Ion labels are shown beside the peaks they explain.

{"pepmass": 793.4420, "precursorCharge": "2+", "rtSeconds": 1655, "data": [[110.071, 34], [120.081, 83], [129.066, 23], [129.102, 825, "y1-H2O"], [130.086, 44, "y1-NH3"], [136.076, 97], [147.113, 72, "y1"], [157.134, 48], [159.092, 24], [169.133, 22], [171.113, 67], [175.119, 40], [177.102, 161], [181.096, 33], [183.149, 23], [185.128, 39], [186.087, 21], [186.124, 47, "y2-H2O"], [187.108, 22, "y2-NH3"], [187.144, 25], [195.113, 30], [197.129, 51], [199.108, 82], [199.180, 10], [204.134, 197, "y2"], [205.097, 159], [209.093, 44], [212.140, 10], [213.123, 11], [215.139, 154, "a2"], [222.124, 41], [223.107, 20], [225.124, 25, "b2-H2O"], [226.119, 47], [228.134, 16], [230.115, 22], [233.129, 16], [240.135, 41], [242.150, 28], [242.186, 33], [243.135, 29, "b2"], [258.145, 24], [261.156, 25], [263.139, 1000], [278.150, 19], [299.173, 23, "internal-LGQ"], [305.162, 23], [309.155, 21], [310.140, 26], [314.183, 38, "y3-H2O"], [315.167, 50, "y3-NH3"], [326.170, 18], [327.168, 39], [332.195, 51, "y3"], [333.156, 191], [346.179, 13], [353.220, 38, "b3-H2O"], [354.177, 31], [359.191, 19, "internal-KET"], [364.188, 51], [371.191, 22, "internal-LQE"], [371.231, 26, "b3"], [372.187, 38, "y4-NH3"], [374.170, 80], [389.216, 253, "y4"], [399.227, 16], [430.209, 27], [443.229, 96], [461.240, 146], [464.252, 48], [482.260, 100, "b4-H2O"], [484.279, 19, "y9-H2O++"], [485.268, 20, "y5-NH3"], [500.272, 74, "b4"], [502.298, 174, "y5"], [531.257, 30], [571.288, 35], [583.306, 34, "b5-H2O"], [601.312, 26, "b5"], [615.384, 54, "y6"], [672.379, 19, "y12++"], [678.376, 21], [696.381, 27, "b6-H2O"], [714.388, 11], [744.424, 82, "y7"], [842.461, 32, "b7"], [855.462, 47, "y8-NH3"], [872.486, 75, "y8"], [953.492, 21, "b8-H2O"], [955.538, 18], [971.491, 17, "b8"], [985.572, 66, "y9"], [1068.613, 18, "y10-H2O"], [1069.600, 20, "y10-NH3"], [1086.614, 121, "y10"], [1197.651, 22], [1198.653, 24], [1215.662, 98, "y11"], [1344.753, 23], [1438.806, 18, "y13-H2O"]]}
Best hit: ELKETLQEILGQGK (very high)
PTMs: none | Monoisotopic mass: 1584.8723 Da | Mass error: -1.8 ppm | Explained intensity: 47% | Stretches of unproven order: E1-L2

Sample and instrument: The enzyme used for digestion was trypsin. Run on Q Exactive.